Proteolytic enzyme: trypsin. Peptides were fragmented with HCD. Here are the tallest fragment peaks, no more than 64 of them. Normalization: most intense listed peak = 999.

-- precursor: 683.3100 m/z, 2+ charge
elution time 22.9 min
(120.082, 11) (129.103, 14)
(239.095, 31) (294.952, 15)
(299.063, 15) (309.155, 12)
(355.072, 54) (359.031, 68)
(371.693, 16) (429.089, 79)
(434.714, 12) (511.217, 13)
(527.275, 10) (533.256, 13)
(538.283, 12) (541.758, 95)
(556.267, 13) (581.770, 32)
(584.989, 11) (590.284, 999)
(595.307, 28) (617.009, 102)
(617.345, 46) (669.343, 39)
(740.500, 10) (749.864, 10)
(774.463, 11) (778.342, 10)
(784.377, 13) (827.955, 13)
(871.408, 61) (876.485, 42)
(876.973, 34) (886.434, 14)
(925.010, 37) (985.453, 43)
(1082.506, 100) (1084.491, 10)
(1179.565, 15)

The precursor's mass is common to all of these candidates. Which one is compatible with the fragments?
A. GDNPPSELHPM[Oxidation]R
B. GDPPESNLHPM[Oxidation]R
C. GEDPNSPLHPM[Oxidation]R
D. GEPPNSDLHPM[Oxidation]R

D

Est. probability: 0.90
Annotation: y4 (556.27) | y6 +DL (784.38) | y7 +S (871.41) | y8 +N (985.45) | y9 +P (1082.51) | y9++ (541.76) | y10 +P (1179.57) | y10++ (590.28) | y10-NH3++ (581.77) | int(PPN) (309.16) | int(PPNSD) (511.22)